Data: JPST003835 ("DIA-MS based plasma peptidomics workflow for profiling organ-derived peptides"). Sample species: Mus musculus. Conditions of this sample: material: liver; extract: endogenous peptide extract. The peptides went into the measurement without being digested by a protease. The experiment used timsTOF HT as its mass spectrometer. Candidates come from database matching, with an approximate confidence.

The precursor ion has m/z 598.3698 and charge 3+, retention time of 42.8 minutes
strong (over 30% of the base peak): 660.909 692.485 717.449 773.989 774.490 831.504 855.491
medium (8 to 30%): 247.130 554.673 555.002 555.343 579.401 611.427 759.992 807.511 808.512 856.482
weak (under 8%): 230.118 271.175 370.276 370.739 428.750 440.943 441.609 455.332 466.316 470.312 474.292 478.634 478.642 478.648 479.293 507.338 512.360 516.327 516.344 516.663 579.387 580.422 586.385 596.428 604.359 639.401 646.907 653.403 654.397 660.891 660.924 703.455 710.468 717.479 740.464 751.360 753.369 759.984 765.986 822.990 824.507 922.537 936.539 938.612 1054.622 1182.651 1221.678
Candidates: {"KIKAAVEDPRVLLLDL": "almost certain, 99%"}
Share of listed intensity explained: 67%
Backbone bonds with an ion: 10 of 15
Source protein: Dihydrolipoyllysine-residue succinyltransferase component of 2-oxoglutarate dehydrogenase complex, mitochondrial (Dlst, Q9D2G2)
Protein positions: 439-454
Measured neutral mass: 1792.088 Da
Order not fixed by the main ion series: K1-K3, P9-V11
Explained peaks:
y2	247.130
b3	370.276
b7(2+)	370.739
internal PRVL	466.316
b5	512.360
internal PRVLL	579.401
y5	586.385
b11(2+)	604.359
b6	611.427
b12(2+)	660.909
internal PRVLLL	692.485
b13(2+)	717.449
b7	740.464
b14(2+)	773.989
b14(2+) M+1	774.490
b15-NH3(2+)	822.990
b15(2+)	831.504
b8	855.491
y8	938.612